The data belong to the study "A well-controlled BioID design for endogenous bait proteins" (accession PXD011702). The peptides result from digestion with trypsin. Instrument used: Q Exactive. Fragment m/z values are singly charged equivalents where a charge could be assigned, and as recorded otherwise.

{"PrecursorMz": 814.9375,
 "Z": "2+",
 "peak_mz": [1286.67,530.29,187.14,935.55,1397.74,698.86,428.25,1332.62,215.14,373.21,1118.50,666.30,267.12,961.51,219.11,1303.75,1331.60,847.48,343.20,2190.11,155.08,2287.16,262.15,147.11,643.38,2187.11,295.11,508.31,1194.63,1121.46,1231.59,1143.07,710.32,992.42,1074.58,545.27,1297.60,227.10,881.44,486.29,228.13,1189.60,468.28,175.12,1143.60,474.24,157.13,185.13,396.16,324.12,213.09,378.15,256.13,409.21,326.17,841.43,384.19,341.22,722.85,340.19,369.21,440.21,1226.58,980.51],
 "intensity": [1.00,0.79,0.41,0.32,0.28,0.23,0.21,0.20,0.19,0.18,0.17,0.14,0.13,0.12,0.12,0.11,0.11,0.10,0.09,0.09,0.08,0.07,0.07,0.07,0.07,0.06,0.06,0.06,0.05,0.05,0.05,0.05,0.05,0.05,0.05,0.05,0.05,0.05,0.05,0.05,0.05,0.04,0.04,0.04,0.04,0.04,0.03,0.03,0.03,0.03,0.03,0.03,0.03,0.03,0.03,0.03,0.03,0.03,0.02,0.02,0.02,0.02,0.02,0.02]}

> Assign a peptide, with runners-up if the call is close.
TIQPDLNGFIPGSAAK
Conf.: confident, 99%

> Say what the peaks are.
147.11	y1
530.29	y6
643.38	y7
961.51	y10
1074.58	y11
1286.67	y13
215.14	b2
343.20	b3
698.86	y14-H2O²⁺
326.17	b3-NH3
187.14	a2
155.08	int(PG)
213.09	int(PD)
228.13	int(LN)
384.19	int(PGSAA)
440.21	int(PDLN)

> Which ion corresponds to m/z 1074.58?
Ion y11 is the peak at m/z 1074.58: the last 11 residues (LNGFIPGSAAK), charge 1+.

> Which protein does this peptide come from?
RalBP1-associated Eps domain-containing protein 1 (REPS1, Q96D71), residues 295 to 310.

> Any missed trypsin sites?
Zero.

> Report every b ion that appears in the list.
b2 and b3.